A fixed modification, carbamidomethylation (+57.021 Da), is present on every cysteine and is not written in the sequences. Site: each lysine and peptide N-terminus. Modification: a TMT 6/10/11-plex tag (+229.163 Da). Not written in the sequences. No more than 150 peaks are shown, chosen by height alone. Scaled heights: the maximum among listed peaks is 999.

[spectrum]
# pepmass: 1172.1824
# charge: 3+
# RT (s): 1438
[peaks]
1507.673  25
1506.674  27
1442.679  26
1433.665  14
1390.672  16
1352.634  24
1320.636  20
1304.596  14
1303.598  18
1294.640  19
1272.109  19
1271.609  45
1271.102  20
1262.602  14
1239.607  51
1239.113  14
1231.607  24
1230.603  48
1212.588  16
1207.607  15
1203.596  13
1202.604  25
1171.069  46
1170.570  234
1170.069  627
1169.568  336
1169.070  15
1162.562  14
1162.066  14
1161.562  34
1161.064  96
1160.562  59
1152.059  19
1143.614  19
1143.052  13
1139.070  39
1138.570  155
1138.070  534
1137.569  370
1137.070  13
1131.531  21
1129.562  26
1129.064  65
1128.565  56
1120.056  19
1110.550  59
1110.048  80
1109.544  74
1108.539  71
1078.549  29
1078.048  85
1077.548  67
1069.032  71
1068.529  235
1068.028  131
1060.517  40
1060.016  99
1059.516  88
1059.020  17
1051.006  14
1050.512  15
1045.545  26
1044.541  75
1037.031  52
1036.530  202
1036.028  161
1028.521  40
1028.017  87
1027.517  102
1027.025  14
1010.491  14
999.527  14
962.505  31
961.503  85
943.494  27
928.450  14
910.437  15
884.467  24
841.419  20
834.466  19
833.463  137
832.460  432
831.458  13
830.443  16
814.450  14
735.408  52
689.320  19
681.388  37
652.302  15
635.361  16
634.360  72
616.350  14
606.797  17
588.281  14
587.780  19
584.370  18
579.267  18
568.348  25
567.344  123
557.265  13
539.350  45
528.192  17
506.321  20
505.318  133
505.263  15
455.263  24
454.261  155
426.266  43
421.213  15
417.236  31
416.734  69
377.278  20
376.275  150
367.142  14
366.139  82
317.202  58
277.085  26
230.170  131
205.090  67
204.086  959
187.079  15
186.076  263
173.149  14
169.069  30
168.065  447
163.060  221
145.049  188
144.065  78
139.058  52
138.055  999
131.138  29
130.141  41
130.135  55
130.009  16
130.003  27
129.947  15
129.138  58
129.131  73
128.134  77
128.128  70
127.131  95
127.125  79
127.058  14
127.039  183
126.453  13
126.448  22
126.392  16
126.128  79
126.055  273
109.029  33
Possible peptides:
* SHIN(+1378.48)CSVM(+15.99)EPTEEK as its M+1 isotope - 90%
Matched intensity: 66%
Bonds covered: 13 of 13
Source protein: Dipeptidyl peptidase 1 (Ctsc, P80067)
Protein positions: 50-63
Protein's organism: Rattus norvegicus
Residues the ladder does not order: none
Fragment ions:
376.275	y1+
505.318	y2+
634.360	y3+
735.408	y4+
832.460	y5+
416.734	y5++
961.503	y6+
1108.539	y7+
1207.607	y8+
1294.640	y9+
317.202	b1+
454.261	b2+
567.344	b3+
681.388	b4+
841.419	b5+
421.213	b5++
928.450	b6+
1027.517	b7+
587.780	b8++
1303.598	b9+
652.302	b9++
616.350	y3-H2O+
814.450	y5-H2O+
943.494	y6-H2O+
1044.541	y7-CH4SO+
1143.614	y8-CH4SO+
1390.672	y10-CH4SO+
910.437	b6-H2O+
1010.491	b7-NH3+
1110.550	b8-CH4SO+
579.267	b8-NH3++
426.266	a2+
539.350	a3+
999.527	a7+
138.055	oxonium HexNAc fragment
144.065	oxonium HexNAc fragment
168.065	oxonium HexNAc-2H2O
186.076	oxonium HexNAc-H2O
204.086	oxonium HexNAc
366.139	oxonium HexHexNAc
528.192	oxonium Hex2HexNAc
1068.028	Y0++
1169.568	Y1++
1271.102	Y2++
277.085	int M(+15.99)E
230.170	whole tag
126.128	reporter ion
127.125	reporter ion
127.131	reporter ion
128.128	reporter ion
128.134	reporter ion
129.131	reporter ion
129.138	reporter ion
130.135	reporter ion
130.141	reporter ion
131.138	reporter ion
139.058	oxonium HexNAc fragment iso1
169.069	oxonium HexNAc-2H2O iso1
187.079	oxonium HexNAc-H2O iso1
205.090	oxonium HexNAc iso1
367.142	oxonium HexHexNAc iso1
377.278	y1+ iso1
417.236	y5++ iso1
455.263	b2+ iso1
506.321	y2+ iso1
568.348	b3+ iso1
588.281	b8++ iso1
635.361	y3+ iso1
833.463	y5+ iso1
834.466	y5+ iso2
962.505	y6+ iso1
1028.521	b7+ iso1
1045.545	y7-CH4SO+ iso1
1068.529	Y0++ iso1
1069.032	Y0++ iso2
1109.544	y7+ iso1
1170.069	Y1++ iso1
1170.570	Y1++ iso2
1171.069	Y1++ iso3
1271.609	Y2++ iso1
1272.109	Y2++ iso2
1304.596	b9+ iso1

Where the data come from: The analysed material came from Rattus norvegicus. Thermal proteome profiling is applied to tissues from animals dosed with the histone deacetylase inhibitor panobinostat, and to whole blood, to map proteome-wide thermal stability and organ-specific target and off-target engagement. Samples heated across a temperature range are multiplexed with TMT10 labels, so each run holds several temperature points. The protease here was trypsin. MS instrument: Q Exactive | fragmentation: HCD.